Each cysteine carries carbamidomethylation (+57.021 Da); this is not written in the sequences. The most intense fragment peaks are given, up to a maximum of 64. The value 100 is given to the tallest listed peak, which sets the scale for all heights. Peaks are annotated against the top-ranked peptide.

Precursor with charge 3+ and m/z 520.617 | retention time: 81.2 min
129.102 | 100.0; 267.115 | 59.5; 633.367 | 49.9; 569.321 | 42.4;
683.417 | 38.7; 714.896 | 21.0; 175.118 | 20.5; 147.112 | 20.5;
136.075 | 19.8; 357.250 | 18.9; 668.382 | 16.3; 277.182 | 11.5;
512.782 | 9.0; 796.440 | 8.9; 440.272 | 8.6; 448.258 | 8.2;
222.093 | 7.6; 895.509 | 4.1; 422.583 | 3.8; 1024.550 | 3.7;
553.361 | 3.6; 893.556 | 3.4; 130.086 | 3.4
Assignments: y1 at 175.12; y3 at 440.27; y4 at 553.36; y4++ at 277.18; y5 at 668.38; y6 at 796.44; y7 at 895.51; y7++ at 448.26; y8 at 1024.55; y8++ at 512.78; y9++ at 569.32; y10++ at 633.37; y10+++ at 422.58; y11++ at 714.90; a2 at 267.12; Y immonium at 136.08
Peptide matches:
- MYKLEVQDLHKR, confident, 99%
Molecular formula: C69H114N20O19S | Backbone bonds with an ion: 10 of 11 | Protein: Histidine lysine / arginine / ornithine ABC transporter-ATP binding subunit (hisP, Q88EI0) | Residues: 1-12 | Organism: Pseudomonas putida | Stretches of unproven order: H10-K11

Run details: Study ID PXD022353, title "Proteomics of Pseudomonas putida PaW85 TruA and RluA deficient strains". Taxonomy: Pseudomonas putida KT2440. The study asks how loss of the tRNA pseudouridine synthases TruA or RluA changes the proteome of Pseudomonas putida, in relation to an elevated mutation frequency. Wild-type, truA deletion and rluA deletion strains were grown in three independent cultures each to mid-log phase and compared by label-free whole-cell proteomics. Conditions of this sample: strain: PaW85 (KT2440 isogenic); material: whole cells; genotype: wild type; medium: M9 glucose + casamino acids; time: mid-log phase. The enzyme used for digestion was trypsin. The peptides were measured on LTQ Orbitrap XL.